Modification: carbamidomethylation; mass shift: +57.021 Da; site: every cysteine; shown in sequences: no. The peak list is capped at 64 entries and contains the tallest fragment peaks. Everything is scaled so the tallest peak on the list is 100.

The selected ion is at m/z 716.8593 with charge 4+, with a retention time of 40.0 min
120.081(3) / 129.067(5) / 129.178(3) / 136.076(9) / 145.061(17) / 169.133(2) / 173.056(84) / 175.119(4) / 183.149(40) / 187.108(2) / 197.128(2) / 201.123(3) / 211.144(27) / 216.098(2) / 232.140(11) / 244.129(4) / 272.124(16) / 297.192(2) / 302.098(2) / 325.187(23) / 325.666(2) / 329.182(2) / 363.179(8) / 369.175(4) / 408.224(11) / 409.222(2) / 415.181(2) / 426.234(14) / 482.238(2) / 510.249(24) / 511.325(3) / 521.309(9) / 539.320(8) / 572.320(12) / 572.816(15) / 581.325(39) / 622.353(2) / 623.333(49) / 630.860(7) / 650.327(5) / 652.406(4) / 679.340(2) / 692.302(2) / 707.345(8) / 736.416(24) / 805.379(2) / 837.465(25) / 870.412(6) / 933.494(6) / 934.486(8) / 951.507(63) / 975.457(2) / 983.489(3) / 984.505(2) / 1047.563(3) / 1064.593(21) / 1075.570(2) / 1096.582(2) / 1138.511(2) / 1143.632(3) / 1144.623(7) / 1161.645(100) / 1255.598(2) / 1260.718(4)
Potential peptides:
1. DLYHYITSYVVDGEIIIYGPAYSGR [0.90]
Modifications: none
Molecular formula: C134H194N30O40
Calculated mass: 2863.4069 Da
Error: +0.4 ppm
Bond coverage: 11 of 24
From protein: Pregnancy-specific beta-1-glycoprotein 1 (PSG1, P11464)
Neutral mass: 2863.408 Da
Stretches of unproven order: D1-Y5, T7-V10, V11-I15, P20-A21, Y22-S23
Fragment matches:
120.081(3) "?" / 129.067(5) "?" / 129.178(3) "?" / 136.076(9) "imm. Y" / 145.061(17) "?" / 169.133(2) "?" / 173.056(84) "?" / 175.119(4) "y1" / 183.149(40) "?" / 187.108(2) "?" / 197.128(2) "?" / 201.123(3) "a2" / 211.144(27) "?" / 216.098(2) "?" / 232.140(11) "y2" / 244.129(4) "?" / 272.124(16) "?" / 297.192(2) "?" / 302.098(2) "?" / 325.187(23) "?" / 325.666(2) "y6++" / 329.182(2) "?" / 363.179(8) "?" / 369.175(4) "?" / 408.224(11) "?" / 409.222(2) "?" / 415.181(2) "?" / 426.234(14) "?" / 482.238(2) "y4" / 510.249(24) "?" / 511.325(3) "?" / 521.309(9) "?" / 539.320(8) "?" / 572.320(12) "?" / 572.816(15) "?" / 581.325(39) "?" / 622.353(2) "?" / 623.333(49) "?" / 630.860(7) "?" / 650.327(5) "y6" / 652.406(4) "?" / 679.340(2) "?" / 692.302(2) "b5" / 707.345(8) "y7" / 736.416(24) "?" / 805.379(2) "b6" / 837.465(25) "?" / 870.412(6) "y8" / 933.494(6) "?" / 934.486(8) "?" / 951.507(63) "?" / 975.457(2) "b8-H2O" / 983.489(3) "y9" / 984.505(2) "?" / 1047.563(3) "?" / 1064.593(21) "?" / 1075.570(2) "?" / 1096.582(2) "y10" / 1138.511(2) "b9-H2O" / 1143.632(3) "?" / 1144.623(7) "?" / 1161.645(100) "?" / 1255.598(2) "b10" / 1260.718(4) "?"

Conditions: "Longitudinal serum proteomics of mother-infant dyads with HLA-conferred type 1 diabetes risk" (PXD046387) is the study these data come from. The sample originates from Homo sapiens. Conditions of this sample: material: serum; clinical group: HLA-conferred type 1 diabetes risk; time: time of delivery. Digested with trypsin. Acquisition details: instrument Q Exactive HF, fragmentation HCD.